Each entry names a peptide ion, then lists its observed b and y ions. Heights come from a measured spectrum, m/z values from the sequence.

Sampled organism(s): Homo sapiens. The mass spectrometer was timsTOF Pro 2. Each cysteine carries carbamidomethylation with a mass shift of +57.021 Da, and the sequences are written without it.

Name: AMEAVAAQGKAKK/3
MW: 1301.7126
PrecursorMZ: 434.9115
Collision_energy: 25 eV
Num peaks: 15
330.2136 999 y6++
332.1275 795 b3
346.2449 434 y3
401.2507 141 y8++
403.1646 371 b4
450.7849 790 y9++
486.3035 612 y10++
531.3613 450 y5
550.8248 643 y11++
616.3450 580 y12++
659.4199 408 y6
730.4570 429 y7
801.4941 565 y8
900.5625 345 y9
971.5997 167 y10

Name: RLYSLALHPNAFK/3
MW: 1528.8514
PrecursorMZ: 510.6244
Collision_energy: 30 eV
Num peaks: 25
294.1812 104 y2
352.7081 269 b6++
357.1901 261 y6++
365.2183 437 y3
413.7321 330 y7++
433.2558 185 b3
449.2507 193 y8++
477.7796 75 b8++
479.2613 222 y4
520.2878 394 b4
526.3060 253 b9++
576.3140 999 y5
583.3275 439 b10++
618.8460 367 b11++
633.3719 216 b5
687.3824 180 y12++
692.3802 205 b12++
704.4090 634 b6
713.3729 158 y6
817.4930 912 b7
826.4570 168 y7
897.4941 178 y8
954.5519 149 b8
1010.5782 184 y9
1051.6047 106 b9

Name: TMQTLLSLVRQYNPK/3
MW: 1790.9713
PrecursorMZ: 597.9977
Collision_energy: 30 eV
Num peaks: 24
233.0954 154 b2
244.1656 80 y2
358.2085 85 y3
361.1540 91 b3
403.2194 127 y6++
462.2017 71 b4
509.2956 188 y8++
521.2719 54 y4
552.8116 211 y9++
575.2858 56 b5
609.3537 251 y10++
649.3304 56 y5
665.8957 172 y11++
716.4196 513 y12++
717.8923 7 b12++
780.4489 999 y13++
805.4315 50 y6
845.9691 94 y14++
904.4999 54 y7
1017.5840 43 y8
1104.6160 38 y9
1143.6554 40 b10
1217.7001 65 y10
1330.7842 37 y11

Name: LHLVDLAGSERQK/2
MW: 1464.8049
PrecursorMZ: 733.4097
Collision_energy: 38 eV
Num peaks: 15
251.1503 850 b2
364.2343 850 b3
431.2725 784 y3
463.3027 801 b4
560.3151 603 y4
578.3297 173 b5
647.3471 595 y5
691.4138 719 b6
704.3686 892 y6
762.4509 999 b7
775.4057 826 y7
888.4897 413 y8
1003.5167 644 y9
1102.5851 405 y10
1215.6692 677 y11

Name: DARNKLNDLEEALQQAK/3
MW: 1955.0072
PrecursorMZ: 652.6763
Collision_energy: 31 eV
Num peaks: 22
218.1499 556 y2
349.7008 999 b6++
464.2358 377 b8++
474.2671 122 y4
520.7778 938 b9++
572.7958 510 y10++
585.2991 520 b10++
585.3104 846 b5
587.3511 515 y5
649.8204 474 b11++
658.3882 449 y6
685.3389 912 b12++
686.3594 413 y12++
698.3944 418 b6
741.8810 265 b13++
787.4308 454 y7
805.9103 591 b14++
905.4581 545 b16++
916.4734 571 y8
927.4643 51 b8
1029.5575 530 y9
1144.5845 296 y10